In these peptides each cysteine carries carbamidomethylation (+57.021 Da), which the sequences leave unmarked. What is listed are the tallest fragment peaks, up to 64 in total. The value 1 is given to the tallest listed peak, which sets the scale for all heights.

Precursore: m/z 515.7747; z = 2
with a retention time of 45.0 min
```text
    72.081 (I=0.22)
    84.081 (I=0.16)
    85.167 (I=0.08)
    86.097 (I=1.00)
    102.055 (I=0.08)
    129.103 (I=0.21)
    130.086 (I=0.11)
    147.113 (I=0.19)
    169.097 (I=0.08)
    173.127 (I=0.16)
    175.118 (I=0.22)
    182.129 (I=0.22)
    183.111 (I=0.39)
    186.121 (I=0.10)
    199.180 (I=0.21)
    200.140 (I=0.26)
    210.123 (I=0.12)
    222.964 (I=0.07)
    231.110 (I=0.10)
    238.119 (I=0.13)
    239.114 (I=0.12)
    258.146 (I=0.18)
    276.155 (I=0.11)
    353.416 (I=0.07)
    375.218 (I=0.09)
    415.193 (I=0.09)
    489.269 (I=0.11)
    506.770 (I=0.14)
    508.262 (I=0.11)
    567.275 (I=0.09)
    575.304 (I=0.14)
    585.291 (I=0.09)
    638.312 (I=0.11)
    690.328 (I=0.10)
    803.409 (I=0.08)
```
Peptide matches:
1) QVLDEAVEK [very strong, 99%]
Modifications: none
Elemental formula: C44H75N11O17
Calculated monoisotopic mass: 1029.5342 Da
Intensity explained: 61%
Cleavages seen: 7 of 8
Organism: Streptococcus pneumoniae
Residues the ladder does not order: Q1-V2
Peaks accounted for:
Imm-V	72.081
Imm-K-NH3	84.081
Imm-L/I	86.097
Imm-E	102.055
y1-H2O	129.103
y1-NH3	130.086
y1	147.113
a2	200.140
b2-H2O	210.123
y2-H2O	258.146
y2	276.155
y3	375.218
precursor-H2O++	506.770
b5-H2O	567.275
y5	575.304
b5	585.291
b6-H2O	638.312
y6	690.328
y7	803.409

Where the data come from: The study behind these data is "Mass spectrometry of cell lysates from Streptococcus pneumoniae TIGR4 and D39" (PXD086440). The study's record names Streptococcus pneumoniae TIGR4 and Streptococcus pneumoniae D39. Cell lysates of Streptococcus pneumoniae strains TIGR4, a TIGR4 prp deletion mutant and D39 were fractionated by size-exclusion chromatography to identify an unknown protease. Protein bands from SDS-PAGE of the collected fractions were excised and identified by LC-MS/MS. Enzymatic digestion was performed using trypsin. The peptides were measured on Q Exactive HF.